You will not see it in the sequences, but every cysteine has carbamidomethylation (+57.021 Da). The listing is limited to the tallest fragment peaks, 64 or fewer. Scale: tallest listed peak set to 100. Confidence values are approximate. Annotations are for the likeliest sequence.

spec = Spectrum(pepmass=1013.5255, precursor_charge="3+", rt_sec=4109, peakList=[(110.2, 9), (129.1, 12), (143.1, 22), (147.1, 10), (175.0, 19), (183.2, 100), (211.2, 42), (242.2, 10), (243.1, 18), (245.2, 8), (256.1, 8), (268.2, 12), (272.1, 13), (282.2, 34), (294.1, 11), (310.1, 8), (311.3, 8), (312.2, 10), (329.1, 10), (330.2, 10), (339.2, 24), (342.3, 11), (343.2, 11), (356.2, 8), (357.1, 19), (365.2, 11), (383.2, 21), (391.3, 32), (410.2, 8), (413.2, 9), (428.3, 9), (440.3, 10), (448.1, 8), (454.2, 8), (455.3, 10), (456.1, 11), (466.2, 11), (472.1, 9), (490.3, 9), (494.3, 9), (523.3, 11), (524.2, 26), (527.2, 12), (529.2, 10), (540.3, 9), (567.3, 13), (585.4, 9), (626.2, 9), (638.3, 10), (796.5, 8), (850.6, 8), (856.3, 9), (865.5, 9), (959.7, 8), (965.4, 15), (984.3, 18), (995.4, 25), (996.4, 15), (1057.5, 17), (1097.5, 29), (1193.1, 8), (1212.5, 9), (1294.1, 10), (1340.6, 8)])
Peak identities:
* 147.1 = y1
* 984.3 = y7
* 1097.5 = y8
* 1212.5 = y9
* 1340.6 = y10
* 865.5 = y13^2
* 965.4 = y15^2
* 1057.5 = y17^2
* 1193.1 = y20^2
* 1294.1 = y22^2
* 129.1 = y1-H2O
* 143.1 = a2
* 110.2 = H immonium
Sequence: GIPIATTTAVALAEHHDKDLPYCFNRK (near certain)
Modified residues: only the fixed ones
Chemical formula: C135H212N38O40S
Calculated monoisotopic mass: 3037.5444 Da
Error: +3.4 ppm
Explained intensity: 19%
Bond coverage: 10 of 26
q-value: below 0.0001

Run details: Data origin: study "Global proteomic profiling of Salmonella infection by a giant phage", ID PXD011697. The origin of the sample is Salmonella phage SPN3US. Conditions of this sample: material: cells; medium: M9CA medium with glucose. Enzyme used for proteolysis: trypsin. The data come from Orbitrap Fusion Lumos. Fragment masses are of low resolution, good to about 0.5 m/z.